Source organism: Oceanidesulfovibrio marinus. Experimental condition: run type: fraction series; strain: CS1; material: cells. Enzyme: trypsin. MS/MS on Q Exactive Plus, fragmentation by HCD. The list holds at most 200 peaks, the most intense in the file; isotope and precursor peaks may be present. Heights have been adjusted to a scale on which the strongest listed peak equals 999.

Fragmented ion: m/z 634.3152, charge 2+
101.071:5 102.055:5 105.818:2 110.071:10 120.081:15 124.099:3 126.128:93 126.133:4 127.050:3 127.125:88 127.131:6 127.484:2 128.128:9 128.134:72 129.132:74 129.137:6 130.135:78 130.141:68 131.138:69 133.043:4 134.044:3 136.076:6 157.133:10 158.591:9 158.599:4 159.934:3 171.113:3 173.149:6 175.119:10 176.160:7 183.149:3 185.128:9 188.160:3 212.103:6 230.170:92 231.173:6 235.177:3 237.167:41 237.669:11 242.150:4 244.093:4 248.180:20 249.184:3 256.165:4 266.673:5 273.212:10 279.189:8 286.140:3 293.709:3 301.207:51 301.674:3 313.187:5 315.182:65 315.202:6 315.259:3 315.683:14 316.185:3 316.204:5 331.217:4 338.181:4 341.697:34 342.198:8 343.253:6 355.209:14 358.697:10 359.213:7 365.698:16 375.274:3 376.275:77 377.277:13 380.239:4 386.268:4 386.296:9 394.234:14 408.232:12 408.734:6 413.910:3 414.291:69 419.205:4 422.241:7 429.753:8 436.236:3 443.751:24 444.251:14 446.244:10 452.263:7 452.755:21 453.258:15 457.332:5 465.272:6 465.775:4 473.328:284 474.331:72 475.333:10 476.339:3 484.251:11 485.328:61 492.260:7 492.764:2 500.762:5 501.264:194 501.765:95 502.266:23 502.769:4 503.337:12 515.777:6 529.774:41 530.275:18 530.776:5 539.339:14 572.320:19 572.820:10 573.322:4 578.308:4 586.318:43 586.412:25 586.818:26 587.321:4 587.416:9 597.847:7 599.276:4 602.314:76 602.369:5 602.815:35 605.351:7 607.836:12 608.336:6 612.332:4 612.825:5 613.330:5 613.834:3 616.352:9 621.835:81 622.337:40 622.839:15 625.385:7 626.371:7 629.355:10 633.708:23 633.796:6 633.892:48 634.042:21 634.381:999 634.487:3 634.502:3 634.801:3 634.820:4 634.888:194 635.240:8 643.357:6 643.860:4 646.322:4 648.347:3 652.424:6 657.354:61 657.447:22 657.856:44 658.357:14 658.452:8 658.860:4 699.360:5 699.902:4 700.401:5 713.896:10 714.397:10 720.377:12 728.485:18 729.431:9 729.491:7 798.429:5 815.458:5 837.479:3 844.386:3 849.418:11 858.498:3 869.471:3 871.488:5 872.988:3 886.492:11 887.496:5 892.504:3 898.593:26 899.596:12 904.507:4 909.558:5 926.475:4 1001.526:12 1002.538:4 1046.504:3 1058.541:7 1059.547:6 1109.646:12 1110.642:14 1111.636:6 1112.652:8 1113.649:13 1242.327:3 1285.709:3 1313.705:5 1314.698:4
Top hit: [+229.1629]-LFDDEPM[+15.9949]R [90%]
Calculated mass: 1266.6117 Da | Error: +3.2 ppm | Explained intensity: 19% | Cleavages seen: 5 of 7 | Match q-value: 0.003 | Neutral mass: 1266.616 Da
Matched peaks: 175.119 is y1; 419.205 is y3; 343.253 is b1; 605.351 is b3; 720.377 is b4; 849.418 is b5; 355.209 is y3-CH4SO; 484.251 is y4-CH4SO; 599.276 is y5-CH4SO; 315.259 is a1; 602.314 is precursor-CH4SO²⁺; 102.055 is imm. E; 120.081 is imm. F; 230.170 is tag ion; 126.128 is tag reporter; 126.133 is tag reporter; 127.125 is tag reporter; 127.131 is tag reporter; 128.128 is tag reporter; 128.134 is tag reporter; 129.132 is tag reporter; 129.137 is tag reporter; 130.135 is tag reporter; 130.141 is tag reporter; 131.138 is tag reporter; 231.173 is tag ion isotope; 602.815 is precursor-CH4SO²⁺ isotope
Looks chimeric with: [+229.1629]-ESGLIYK[+229.1629], 2+, precursor 634.39. Ions: 376.275 is y1; 446.244 is b2; 539.339 is y2; 616.352 is b4; 652.424 is y3; 729.431 is b5; 909.558 is y6